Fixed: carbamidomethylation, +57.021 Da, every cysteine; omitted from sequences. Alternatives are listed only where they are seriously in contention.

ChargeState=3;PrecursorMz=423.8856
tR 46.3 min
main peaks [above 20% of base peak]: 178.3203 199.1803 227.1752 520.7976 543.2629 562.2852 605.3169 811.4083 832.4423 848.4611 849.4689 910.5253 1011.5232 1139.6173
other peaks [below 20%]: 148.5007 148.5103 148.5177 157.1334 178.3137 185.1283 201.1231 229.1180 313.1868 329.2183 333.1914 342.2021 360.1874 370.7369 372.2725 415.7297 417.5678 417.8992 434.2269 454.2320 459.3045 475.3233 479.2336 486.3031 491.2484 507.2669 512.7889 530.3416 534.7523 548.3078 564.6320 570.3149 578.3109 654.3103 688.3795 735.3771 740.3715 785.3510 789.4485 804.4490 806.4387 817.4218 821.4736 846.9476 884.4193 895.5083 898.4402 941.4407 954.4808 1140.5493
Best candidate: ALQGVMAEHWK
Est. probability: 99%
Molecular formula: C57H88N16O15S; Matched intensity: 18%; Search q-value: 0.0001; Observed mass: 1268.635 Da; Order not shown by the fragments: A1-L2
Fragment matches: 157.1334 a2 | 185.1283 b2 | 313.1868 b3 | 333.1914 y2 | 454.2320 z3 | 479.2336 y8^2+ | 486.3031 c5 | 534.7523 y9-17^2+ | 543.2629 y9^2+ | 654.3103 z5 | 688.3795 c7 | 785.3510 z6 | 817.4218 c8 | 884.4193 z7 | 941.4407 z8 | 954.4808 c9 | 1140.5493 c10

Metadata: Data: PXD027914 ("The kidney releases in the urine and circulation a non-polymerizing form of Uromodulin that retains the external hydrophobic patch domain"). Sample conditions: organism: Homo sapiens; method: Orbitrap Fusion Lumos, trypsin digest, EThcD. Protease: trypsin. Precursors were fragmented using EThcD.